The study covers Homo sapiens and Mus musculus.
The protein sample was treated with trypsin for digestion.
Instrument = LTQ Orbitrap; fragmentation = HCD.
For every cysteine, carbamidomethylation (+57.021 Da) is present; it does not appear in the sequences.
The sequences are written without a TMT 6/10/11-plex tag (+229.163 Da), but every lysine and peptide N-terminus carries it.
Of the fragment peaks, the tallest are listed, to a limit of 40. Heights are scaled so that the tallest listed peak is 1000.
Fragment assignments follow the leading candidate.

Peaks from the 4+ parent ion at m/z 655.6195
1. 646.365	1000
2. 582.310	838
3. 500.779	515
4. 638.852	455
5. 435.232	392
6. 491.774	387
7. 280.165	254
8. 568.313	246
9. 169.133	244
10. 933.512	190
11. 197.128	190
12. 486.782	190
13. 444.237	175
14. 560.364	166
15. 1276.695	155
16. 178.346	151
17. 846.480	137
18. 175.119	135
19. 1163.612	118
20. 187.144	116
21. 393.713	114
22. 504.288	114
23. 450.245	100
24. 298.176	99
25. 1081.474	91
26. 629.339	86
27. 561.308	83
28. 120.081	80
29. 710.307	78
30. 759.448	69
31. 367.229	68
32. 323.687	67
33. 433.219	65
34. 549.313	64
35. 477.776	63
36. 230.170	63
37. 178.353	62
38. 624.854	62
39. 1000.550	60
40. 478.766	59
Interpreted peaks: y1 (175.119); y3 (450.245); y4 (549.313); y5 (646.365); y5^2 (323.687); y6 (759.448); y7 (846.480); y8 (933.512); b1 (367.229); b2 (504.288); b3 (561.308); b5^2 (393.713); b6^2 (444.237); b7 (1000.550); b7^2 (500.779); b8 (1163.612); b8^2 (582.310); b9 (1276.695); b9^2 (638.852); y3-NH3 (433.219); y5-NH3 (629.339); b6-H2O^2 (435.232); b7-H2O^2 (491.774); internal PV-CO (169.133); internal PV (197.128); internal PVT-H2O (280.165); internal PVT (298.176); imm(F) (120.081); whole tag (230.170)
Sequences that fit:
#1 HHGPQTLYLPVTLSSIPVFQR (high, 99%)
Modified residues: only the fixed ones
Elemental formula: C119[13C]4H192N31[15N]O31
Share of listed intensity explained: 83%
Backbone bonds with an ion: 15 of 20
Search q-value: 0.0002